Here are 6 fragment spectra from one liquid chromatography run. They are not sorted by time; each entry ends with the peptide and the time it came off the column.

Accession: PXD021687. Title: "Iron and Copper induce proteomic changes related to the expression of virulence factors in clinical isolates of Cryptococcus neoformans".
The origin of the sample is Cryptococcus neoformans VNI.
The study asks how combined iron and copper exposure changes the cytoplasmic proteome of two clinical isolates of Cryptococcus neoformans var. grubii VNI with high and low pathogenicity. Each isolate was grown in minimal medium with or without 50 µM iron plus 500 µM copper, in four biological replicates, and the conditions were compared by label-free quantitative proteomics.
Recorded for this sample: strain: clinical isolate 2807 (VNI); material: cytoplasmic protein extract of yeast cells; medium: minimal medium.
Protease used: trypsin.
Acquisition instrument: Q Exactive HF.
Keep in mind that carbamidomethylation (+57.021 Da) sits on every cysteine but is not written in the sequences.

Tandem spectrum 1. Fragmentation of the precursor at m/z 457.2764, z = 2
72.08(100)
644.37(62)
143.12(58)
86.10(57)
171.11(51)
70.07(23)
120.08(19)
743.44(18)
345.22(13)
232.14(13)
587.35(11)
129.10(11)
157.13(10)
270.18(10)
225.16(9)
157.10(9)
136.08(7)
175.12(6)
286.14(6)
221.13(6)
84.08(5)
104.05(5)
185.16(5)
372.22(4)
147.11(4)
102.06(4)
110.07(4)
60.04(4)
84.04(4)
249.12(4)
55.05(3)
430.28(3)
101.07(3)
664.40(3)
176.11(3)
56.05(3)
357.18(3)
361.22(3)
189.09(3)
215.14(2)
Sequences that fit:
* GLVGEIIGR (prob. 0.99)
Fragment annotation:
y1	175.12
y2	232.14
y3	345.22
y5	587.35
y6	644.37
y7	743.44
y7(2+)	372.22
b2	171.11
b3	270.18
b7-18	664.40
a2	143.12
internal-VG-28	129.10
internal-VG	157.10
internal-VGE	286.14
imm. V	72.08
imm. E-18	84.04
imm. L/I	86.10
imm. E	102.06
Recorded at 78.0 min

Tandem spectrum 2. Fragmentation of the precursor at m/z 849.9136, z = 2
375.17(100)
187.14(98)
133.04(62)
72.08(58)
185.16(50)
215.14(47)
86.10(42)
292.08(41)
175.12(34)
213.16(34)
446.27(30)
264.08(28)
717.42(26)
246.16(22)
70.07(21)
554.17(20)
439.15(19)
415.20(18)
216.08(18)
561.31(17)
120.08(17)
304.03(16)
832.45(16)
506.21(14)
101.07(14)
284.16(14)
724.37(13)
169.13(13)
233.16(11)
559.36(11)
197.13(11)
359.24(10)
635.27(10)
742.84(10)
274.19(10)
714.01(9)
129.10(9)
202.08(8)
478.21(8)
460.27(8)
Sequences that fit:
* TICMFDVDGTLSLAR (prob. 0.99)
Fragment annotation:
y1	175.12
y2	246.16
y3	359.24
y4	446.27
y5	559.36
y7	717.42
y8	832.45
y13(2+)	742.84
b2	215.14
b3	375.17
b4	506.21
b2-18	197.13
b5-18	635.27
a2	187.14
a4	478.21
internal-CM-28	264.08
internal-CM	292.08
internal-CMF	439.15
internal-CMFD	554.17
imm. V	72.08
imm. L/I	86.10
imm. F	120.08
imm. C(cam)	133.04
Recorded at 116.3 min

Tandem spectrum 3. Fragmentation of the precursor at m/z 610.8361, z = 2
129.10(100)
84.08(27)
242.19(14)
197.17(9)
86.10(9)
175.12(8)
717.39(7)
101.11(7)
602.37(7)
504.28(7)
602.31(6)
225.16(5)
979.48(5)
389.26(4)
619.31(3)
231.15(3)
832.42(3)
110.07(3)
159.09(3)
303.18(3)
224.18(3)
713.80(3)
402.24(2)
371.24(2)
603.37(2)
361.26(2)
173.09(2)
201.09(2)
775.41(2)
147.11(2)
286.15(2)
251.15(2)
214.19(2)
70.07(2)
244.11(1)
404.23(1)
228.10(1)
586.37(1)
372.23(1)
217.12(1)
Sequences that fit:
* KIFDDSLVQR (prob. 0.99)
Fragment annotation:
y1	175.12
y2	303.18
y3	402.24
y6	717.39
y7	832.42
y8	979.48
b2	242.19
b3	389.26
b4	504.28
b5	619.31
y2-17	286.15
b2-18	224.18
b2-17	225.16
b3-18	371.24
b3-17	372.23
a1	101.11
a2	214.19
a3	361.26
imm. K-17	84.08
imm. L/I	86.10
Recorded at 57.2 min

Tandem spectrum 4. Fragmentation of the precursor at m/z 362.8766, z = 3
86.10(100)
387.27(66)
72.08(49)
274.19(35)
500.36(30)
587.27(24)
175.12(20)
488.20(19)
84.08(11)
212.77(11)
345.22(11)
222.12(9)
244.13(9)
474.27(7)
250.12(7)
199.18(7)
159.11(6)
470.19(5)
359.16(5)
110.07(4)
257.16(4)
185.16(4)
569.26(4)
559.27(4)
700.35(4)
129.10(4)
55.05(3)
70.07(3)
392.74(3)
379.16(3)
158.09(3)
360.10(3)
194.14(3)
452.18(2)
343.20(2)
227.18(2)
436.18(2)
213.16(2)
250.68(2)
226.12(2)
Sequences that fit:
* KDDEVLIVR (prob. 0.99)
Fragment annotation:
y1	175.12
y2	274.19
y3	387.27
y3(2+)	194.14
y4	500.36
y4(2+)	250.68
b2	244.13
b3	359.16
b4	488.20
b5	587.27
b6	700.35
y1-17	158.09
y2-17	257.16
b2-18	226.12
b4-18	470.19
b5-18	569.26
a5	559.27
internal-VL-28	185.16
internal-LI-28	199.18
internal-VL	213.16
internal-LI	227.18
internal-DDE	360.10
imm. V	72.08
imm. K-17	84.08
imm. L/I	86.10
Recorded at 43.0 min

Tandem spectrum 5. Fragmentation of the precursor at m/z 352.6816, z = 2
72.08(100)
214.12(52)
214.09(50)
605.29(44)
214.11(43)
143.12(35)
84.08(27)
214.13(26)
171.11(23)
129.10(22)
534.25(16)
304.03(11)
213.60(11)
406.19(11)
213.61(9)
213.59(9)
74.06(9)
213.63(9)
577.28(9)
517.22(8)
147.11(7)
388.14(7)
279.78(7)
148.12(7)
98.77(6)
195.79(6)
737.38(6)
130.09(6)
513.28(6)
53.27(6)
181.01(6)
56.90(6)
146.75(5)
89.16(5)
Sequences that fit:
* VAQDGSK (prob. 0.98)
Fragment annotation:
y1	147.11
y4	406.19
y5	534.25
y6	605.29
b2	171.11
y1-18	129.10
y1-17	130.09
y5-17	517.22
a2	143.12
internal-QDGS	388.14
imm. V	72.08
imm. K-17	84.08
Recorded at 5.1 min

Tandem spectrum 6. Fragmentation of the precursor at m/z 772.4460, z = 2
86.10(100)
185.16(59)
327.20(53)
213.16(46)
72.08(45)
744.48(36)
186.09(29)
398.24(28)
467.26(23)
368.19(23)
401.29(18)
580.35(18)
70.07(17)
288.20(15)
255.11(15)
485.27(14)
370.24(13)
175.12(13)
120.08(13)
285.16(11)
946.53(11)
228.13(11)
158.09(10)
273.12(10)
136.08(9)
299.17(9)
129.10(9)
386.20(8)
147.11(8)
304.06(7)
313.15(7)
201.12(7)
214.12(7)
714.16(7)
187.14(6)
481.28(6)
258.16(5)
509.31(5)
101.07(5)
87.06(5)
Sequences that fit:
* IVNASISDPFVIIR (prob. 0.99)
Fragment annotation:
y1	175.12
y2	288.20
y3	401.29
y6	744.48
y8	946.53
b2	213.16
b3	327.20
b4	398.24
b5	485.27
y1-17	158.09
b5-18	467.26
b6-18	580.35
a2	185.16
a4	370.24
internal-NA	186.09
internal-SI	201.12
internal-VN	214.12
internal-NAS-18	255.11
internal-NAS	273.12
internal-VNA	285.16
internal-NASI	386.20
imm. P	70.07
imm. V	72.08
imm. L/I	86.10
imm. N	87.06
imm. F	120.08
Recorded at 110.3 min